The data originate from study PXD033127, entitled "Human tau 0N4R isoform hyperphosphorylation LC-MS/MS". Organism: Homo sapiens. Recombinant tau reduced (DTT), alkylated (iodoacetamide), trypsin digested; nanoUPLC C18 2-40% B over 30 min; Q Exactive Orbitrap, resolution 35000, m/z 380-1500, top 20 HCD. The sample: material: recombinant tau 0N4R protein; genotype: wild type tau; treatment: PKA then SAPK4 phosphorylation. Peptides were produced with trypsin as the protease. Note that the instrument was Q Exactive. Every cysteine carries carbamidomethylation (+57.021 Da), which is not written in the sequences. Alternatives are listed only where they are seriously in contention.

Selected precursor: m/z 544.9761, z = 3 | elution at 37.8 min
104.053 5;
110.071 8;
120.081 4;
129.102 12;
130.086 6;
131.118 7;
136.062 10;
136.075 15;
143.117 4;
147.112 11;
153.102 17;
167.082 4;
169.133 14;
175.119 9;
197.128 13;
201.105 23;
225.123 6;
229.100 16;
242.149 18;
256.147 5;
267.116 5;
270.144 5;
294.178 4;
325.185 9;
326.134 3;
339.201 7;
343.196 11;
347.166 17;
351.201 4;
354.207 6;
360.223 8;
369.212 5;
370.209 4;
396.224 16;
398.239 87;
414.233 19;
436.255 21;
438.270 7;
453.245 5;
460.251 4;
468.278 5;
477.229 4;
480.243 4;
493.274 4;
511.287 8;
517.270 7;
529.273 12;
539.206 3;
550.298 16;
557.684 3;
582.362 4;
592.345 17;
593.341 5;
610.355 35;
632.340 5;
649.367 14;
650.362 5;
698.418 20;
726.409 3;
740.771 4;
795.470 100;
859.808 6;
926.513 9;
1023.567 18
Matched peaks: -
Potential peptides: unassigned